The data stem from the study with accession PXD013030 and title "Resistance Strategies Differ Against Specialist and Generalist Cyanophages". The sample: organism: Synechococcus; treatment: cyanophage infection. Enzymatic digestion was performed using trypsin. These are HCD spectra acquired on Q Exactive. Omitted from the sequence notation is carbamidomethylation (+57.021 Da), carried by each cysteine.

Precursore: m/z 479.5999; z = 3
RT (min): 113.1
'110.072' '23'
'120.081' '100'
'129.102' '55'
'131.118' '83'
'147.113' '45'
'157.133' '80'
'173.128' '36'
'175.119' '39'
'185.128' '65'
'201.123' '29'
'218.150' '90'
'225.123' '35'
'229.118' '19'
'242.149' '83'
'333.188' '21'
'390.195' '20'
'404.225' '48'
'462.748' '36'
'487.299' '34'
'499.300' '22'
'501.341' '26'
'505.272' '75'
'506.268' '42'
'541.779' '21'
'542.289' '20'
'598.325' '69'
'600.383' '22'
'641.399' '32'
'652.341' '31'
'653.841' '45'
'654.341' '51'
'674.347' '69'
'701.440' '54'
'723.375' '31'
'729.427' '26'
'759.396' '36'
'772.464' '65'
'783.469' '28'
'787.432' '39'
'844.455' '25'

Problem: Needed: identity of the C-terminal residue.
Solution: Lysine (K).

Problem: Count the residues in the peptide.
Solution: 14 residues.

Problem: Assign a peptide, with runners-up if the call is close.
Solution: {"LQLASHLANVGDAK": "99%"}

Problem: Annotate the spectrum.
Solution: immonium H (110.072), y1-H2O (129.102), y1 (147.113), y2-NH3 (201.123), y2 (218.150), b2-NH3 (225.123), b2 (242.149), y4 (390.195), y9++ (462.748), y10++ (506.268), y11++ (541.779), y12++ (598.325), y13-NH3++ (653.841), y13-NH3++ isotope (654.341), y7 (674.347), y8 (787.432)

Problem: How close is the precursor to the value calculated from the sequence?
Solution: The expected m/z is 479.6001, making the error -0.3 ppm.

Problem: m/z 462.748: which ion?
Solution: m/z 462.748, ion y9++, the last 9 residues (HLANVGDAK), charge 2+.